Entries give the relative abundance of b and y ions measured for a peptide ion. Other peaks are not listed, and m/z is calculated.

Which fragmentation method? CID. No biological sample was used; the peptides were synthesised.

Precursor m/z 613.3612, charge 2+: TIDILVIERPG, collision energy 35
173.0921	40	y_2
215.1390	50	b_2
329.1932	130	y_3
330.1660	60	b_3
443.2500	70	b_4
448.7818	90	y_8(2+)
458.2358	190	y_4
506.2953	20	y_9(2+)
527.3188	699	b_9(2+)
556.3341	140	b_5
571.3198	280	y_5
575.8452	40	b_10(2+)
655.4025	120	b_6
670.3882	180	y_6
768.4866	70	b_7
783.4723	130	y_7
897.5292	120	b_8
1011.5833	90	y_9
1053.6302	999	b_9

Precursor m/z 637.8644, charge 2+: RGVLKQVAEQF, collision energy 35
214.1299	20	b_2
277.6923	40	b_5(2+)
294.1448	240	y_2
313.1983	150	b_3
341.7216	30	b_6(2+)
391.2558	20	b_7(2+)
423.1874	70	y_3
425.2269	20	y_7(2+)
426.2823	549	b_4
426.7743	110	b_8(2+)
481.7689	40	y_8(2+)
491.2956	160	b_9(2+)
494.2245	90	y_4
531.3031	20	y_9(2+)
554.3773	490	b_5
555.3250	919	b_10(2+)
593.2930	130	y_5
682.4359	420	b_6
721.3515	100	y_6
781.5043	729	b_7
849.4465	130	y_7
852.5414	649	b_8
962.5306	30	y_8
981.5840	999	b_9
1109.6426	20	b_10
1118.6205	40	y_10

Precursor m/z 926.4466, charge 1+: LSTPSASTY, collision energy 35
486.2558	20	b_5
528.2300	20	y_5
557.2930	80	b_6
625.2828	999	y_6
644.3250	50	b_7
726.3304	340	y_7
745.3727	210	b_8
813.3625	20	y_8

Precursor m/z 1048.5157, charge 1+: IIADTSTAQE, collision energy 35
347.1561	10	y_3
413.2395	20	b_4
448.2038	20	y_4
514.2871	70	b_5
535.2358	110	y_5
601.3192	70	b_6
636.2835	310	y_6
702.3668	240	b_7
751.3104	250	y_7
773.4039	739	b_8
822.3476	500	y_8
901.4625	999	b_9
935.4316	20	y_9

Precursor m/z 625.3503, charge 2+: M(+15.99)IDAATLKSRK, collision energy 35
261.1267	145	b_2
303.2139	48	y_2
366.7400	32	y_6(2+)
376.1537	500	b_3
390.2459	435	y_3
402.2585	32	y_7(2+)
437.7771	483	y_8(2+)
447.1908	129	b_4
495.2906	500	y_9(2+)
518.3409	483	y_4
551.8326	81	y_10(2+)
552.2975	564	b_10(2+)
619.2756	16	b_6
631.4250	177	y_5
732.4727	677	y_6
803.5098	467	y_7
860.4546	64	b_8
874.5469	999	y_8
947.4866	32	b_9
989.5738	564	y_9
1102.6578	48	y_10
1103.5878	129	b_10

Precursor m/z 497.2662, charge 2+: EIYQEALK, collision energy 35
147.1128	133	y_1
243.1339	67	b_2
260.1969	200	y_2
331.2340	266	y_3
376.2029	999	y_6(2+)
460.2766	843	y_4
588.3351	533	y_5
734.3356	67	b_6
751.3985	444	y_6
847.4196	22	b_7

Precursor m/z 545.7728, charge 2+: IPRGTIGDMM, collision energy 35
211.1441	30	b_2
263.1608	30	b_5(2+)
281.0988	430	y_2
367.2452	60	b_3
396.1258	100	y_3
405.7271	689	b_8(2+)
424.2667	100	b_4
440.7044	30	y_8(2+)
453.1472	130	y_4
471.2473	470	b_9(2+)
489.2308	589	y_9(2+)
525.3143	180	b_5
566.2313	70	y_5
638.3984	440	b_6
667.2789	20	y_6
695.4199	160	b_7
724.3004	60	y_7
810.4468	999	b_8
880.4016	80	y_8
941.4873	599	b_9
977.4543	120	y_9